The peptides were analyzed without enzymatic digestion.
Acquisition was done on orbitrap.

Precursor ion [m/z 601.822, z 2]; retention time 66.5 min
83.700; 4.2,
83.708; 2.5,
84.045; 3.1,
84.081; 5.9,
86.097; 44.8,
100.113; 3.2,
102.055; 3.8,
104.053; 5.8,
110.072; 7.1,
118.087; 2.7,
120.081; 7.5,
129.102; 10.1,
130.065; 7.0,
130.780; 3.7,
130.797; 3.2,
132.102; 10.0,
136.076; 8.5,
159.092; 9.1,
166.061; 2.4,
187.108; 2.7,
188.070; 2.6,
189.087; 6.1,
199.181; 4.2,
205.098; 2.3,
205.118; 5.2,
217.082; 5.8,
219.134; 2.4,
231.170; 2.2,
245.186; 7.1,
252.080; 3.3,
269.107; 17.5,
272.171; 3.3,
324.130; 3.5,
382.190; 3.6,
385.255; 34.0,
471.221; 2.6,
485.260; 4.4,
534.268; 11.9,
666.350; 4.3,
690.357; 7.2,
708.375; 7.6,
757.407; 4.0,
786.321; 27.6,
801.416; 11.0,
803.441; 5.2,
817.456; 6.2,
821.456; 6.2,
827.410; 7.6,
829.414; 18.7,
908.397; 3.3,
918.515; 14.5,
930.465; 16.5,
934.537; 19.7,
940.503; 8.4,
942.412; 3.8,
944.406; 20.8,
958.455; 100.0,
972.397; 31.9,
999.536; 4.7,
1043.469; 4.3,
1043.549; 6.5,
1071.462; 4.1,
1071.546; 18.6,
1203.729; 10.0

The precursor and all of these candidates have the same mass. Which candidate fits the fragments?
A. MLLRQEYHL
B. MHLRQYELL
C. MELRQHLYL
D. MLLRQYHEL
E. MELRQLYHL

Which one? B, MHLRQYELL. b and y ion matches: 2 for A, 10 for B, 2 for C, 2 for D and 2 for E.

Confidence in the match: high
Matched peaks: y1 (132.102), y2 (245.186), y6 (821.456), y7 (934.537), b2 (269.107), b3 (382.190), b5 (666.350), b6 (829.414), b7 (958.455), b8 (1071.546), y6-H2O (803.441), b7-NH3^2 (471.221), a6 (801.416), a7 (930.465), a8 (1043.549), immonium E-H2O (84.045), immonium L/I (86.097), immonium E (102.055), immonium M (104.053), immonium H (110.072), immonium Y (136.076)